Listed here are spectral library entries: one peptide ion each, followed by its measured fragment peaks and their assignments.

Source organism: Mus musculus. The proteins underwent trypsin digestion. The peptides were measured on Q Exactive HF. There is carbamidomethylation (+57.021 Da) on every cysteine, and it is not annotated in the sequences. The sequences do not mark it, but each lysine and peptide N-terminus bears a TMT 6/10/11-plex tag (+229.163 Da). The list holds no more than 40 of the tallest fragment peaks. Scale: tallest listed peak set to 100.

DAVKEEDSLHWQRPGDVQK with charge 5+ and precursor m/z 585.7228
136.076 (8)
159.092 (16) (imm W)
175.119 (14)
212.405 (16)
216.098 (7)
230.170 (100) (cleaved tag)
248.181 (34)
327.129 (10)
343.252 (7)
345.197 (18) (b1)
361.711 (18)
376.276 (67) (y1)
416.234 (9) (b2)
428.769 (12)
433.297 (8)
457.297 (7)
487.308 (14) (a3)
489.360 (9)
501.305 (8) (b5^2+)
504.334 (10) (y2)
524.300 (7)
524.348 (8)
529.824 (10)
565.827 (7) (b6^2+)
568.402 (8)
577.864 (7)
578.836 (8) (y8^2+)
594.356 (7)
603.403 (18) (y3)
623.340 (63) (b7^2+)
652.859 (13)
657.852 (8) (b8-H2O^2+)
666.856 (28) (b8^2+)
671.875 (36) (y9^2+)
709.400 (10)
709.902 (13)
723.899 (8)
740.347 (13)
740.405 (8) (y10^2+)
872.506 (11) (y6)
Match probability: 0.99

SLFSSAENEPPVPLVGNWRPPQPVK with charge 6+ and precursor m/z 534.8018
120.081 (100) (imm F)
159.092 (16) (imm W)
169.134 (28)
183.150 (54) (internal-PL-CO)
195.113 (7) (internal-PP)
211.144 (39) (internal-PL)
226.083 (25) (internal-EN-H2O)
226.119 (8) (internal-PQ)
230.171 (51) (cleaved tag)
244.093 (8) (internal-EN)
248.181 (42)
286.703 (8) (y3^2+)
294.181 (19) (internal-PPV)
317.203 (37) (b1)
326.161 (8)
343.254 (8)
358.202 (8)
376.276 (81) (y1)
402.292 (13) (a2)
420.734 (8)
430.287 (75) (b2)
433.298 (6)
465.806 (6)
475.344 (16) (y2)
491.301 (6)
504.319 (15) (internal-PPVPL)
572.398 (38) (y3)
577.355 (36) (b3)
646.377 (7) (b4-H2O)
664.388 (9) (b4)
704.407 (28) (y10^2+)
708.388 (11)
733.410 (8) (b5-H2O)
751.420 (8) (b5)
753.942 (35) (y11^2+)
804.447 (15) (b6-H2O)
822.457 (7) (b6)
859.010 (14) (y13^2+)
894.562 (8) (y6)
951.498 (21) (b7)
Match probability: 0.99

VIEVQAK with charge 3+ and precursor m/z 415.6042
120.081 (32)
133.086 (29)
136.076 (6)
141.102 (6)
143.118 (5)
155.082 (10)
158.093 (5)
170.060 (12)
173.150 (5)
175.119 (14)
176.160 (6)
183.113 (10)
183.149 (7)
188.092 (7)
191.118 (6)
199.108 (5)
201.124 (7) (internal-EV-CO)
229.119 (7) (internal-EV)
230.170 (99) (cleaved tag)
248.181 (21)
279.184 (11)
301.243 (21) (a1)
329.239 (54) (b1)
344.976 (19)
375.272 (4)
376.276 (100) (y1)
386.260 (3)
433.297 (3)
442.323 (45) (b2)
447.313 (48) (y2)
471.314 (5)
489.360 (21)
543.370 (23) (a3)
558.345 (21) (y3-NH3)
571.365 (84) (b3)
575.372 (7) (y3)
602.444 (6)
611.297 (8)
615.365 (4)
670.435 (7) (b4)
Match probability: 0.98

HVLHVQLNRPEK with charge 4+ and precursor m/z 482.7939
164.118 (6)
173.150 (13)
175.119 (12)
176.160 (8)
186.153 (7)
209.140 (20) (internal-HV-CO)
211.533 (7)
223.155 (6) (internal-LH-CO)
228.134 (12) (internal-VQ)
230.170 (90) (cleaved tag)
237.135 (11) (internal-HV)
248.181 (7)
251.150 (7) (internal-LH)
254.125 (7)
288.203 (8)
339.234 (18) (a1)
344.726 (16)
358.724 (13) (b4^2+)
367.229 (100) (b1)
376.276 (46) (y1)
438.303 (13) (a2)
450.255 (8)
466.298 (86) (b2)
493.303 (8) (y6^2+)
505.319 (8) (y2)
534.346 (6)
544.293 (11)
548.819 (7) (y7-NH3^2+)
551.387 (7) (a3)
557.333 (32) (y7^2+)
579.382 (68) (b3)
602.371 (35) (y3)
606.867 (33) (y8^2+)
631.398 (6)
648.355 (7)
675.397 (8) (y9^2+)
958.543 (6)
959.541 (7)
1057.610 (8)
1058.611 (10)
Match probability: 0.99